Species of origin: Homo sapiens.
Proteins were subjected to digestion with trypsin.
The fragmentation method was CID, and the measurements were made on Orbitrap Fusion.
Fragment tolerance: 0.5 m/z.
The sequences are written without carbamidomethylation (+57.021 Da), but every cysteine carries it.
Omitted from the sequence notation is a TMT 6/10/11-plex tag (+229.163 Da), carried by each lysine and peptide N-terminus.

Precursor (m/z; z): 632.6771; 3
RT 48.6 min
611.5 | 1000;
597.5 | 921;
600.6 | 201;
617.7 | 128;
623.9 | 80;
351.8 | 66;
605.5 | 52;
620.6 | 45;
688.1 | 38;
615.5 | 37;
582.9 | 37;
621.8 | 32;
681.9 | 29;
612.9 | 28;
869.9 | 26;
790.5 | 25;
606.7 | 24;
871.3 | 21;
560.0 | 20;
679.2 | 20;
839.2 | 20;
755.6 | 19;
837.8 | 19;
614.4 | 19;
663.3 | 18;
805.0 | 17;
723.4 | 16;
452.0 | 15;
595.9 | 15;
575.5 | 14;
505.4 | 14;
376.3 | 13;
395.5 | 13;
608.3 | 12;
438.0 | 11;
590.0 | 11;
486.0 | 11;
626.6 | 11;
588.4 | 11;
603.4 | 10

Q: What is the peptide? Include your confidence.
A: KDSISEDEM[Oxidation]VLR [99%]

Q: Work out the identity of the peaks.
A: 597.5 is y10++; 351.8 is b2++; 617.7 is b7++; 681.9 is b8++

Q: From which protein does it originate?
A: WD and tetratricopeptide repeats protein 1 (WDTC1, Q8N5D0), residues 509 to 520.

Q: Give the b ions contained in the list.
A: b2, b7 and b8.

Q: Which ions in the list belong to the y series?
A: y10.